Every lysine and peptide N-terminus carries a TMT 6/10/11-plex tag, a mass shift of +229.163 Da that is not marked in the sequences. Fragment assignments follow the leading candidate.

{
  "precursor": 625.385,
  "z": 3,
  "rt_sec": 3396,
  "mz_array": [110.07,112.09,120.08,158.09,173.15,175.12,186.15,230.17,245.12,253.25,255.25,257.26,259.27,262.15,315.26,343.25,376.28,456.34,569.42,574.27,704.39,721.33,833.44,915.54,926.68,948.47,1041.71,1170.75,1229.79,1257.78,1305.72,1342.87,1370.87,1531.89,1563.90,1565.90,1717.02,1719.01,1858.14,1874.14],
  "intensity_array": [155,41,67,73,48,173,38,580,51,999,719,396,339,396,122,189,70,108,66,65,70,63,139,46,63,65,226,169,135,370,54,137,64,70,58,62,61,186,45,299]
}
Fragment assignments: immonium R-NH3 (112.09); y1-NH3 (158.09); y1 (175.12); tag ion (230.17); y2-NH3 (245.12); y2 (262.15); a1 (315.26); b1 (343.25); b2 (456.34); b3 (569.42); y6 (704.39); y7 (833.44); b4 (926.68); y8 (948.47); b5 (1041.71); b6 (1170.75); a7 (1229.79); b7 (1257.78); y9 (1305.72); a8 (1342.87); b8 (1370.87); y11 (1531.89); precursor (1874.14)
Match: IILKDESIIESR (0.99)
Chemical formula: C78[13C]8H150N18[15N]2O25
Calculated monoisotopic mass: 1873.1290 Da
Explained intensity: 52%
Bond coverage: 10 of 11
Protein: Protein cypro4 (KIW84_073193, A0A9D4VMZ6)
Residues: 579-590
Protein's organism: Pisum sativum
Stretches of unproven order: I9-E10

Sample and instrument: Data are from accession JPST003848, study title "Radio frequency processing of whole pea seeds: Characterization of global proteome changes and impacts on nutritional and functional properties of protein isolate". The biological source of the sample is Lathyrus oleraceus subsp. oleraceus. Recorded for this sample: material: seed protein isolate. Proteins were subjected to digestion with trypsin. Spectra from Q Exactive.